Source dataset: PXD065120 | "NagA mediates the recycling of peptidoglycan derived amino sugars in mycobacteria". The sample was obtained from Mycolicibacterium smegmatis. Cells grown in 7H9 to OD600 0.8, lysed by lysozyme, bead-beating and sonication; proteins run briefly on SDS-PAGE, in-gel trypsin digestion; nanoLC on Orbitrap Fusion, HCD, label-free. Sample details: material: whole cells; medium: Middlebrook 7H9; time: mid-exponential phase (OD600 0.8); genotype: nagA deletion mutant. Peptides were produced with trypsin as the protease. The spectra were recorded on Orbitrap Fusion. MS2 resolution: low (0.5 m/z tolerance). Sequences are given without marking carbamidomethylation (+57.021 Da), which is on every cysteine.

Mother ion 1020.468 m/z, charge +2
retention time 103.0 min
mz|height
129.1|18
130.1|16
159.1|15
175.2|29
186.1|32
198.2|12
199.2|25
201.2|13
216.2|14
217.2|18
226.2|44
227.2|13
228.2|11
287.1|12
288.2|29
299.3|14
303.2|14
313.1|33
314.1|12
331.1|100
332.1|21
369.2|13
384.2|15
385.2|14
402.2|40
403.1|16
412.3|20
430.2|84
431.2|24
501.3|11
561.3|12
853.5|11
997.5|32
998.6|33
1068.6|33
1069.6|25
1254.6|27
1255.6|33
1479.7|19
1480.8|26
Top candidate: DTNVMPQWAGSSWYELR 0.99
Explained intensity: 60% | Bonds covered: 10 of 16 | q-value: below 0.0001 | Protein's organism: Mycolicibacterium smegmatis | Order taken from the database: D1-T2, P6-Q7, G10-S11, S12-E15
What each peak is:
ion	m/z
imm W	159.1
y1	175.2
b2-H2O	199.2
b2	217.2
y2	288.2
a3	303.2
b3-H2O	313.1
b3	331.1
a4	402.2
b4-H2O	412.3
b4	430.2
b4 M+1	431.2
b5	561.3
y6	853.5
y8	997.5
y9	1068.6
y9 M+1	1069.6
y10	1254.6
y12	1479.7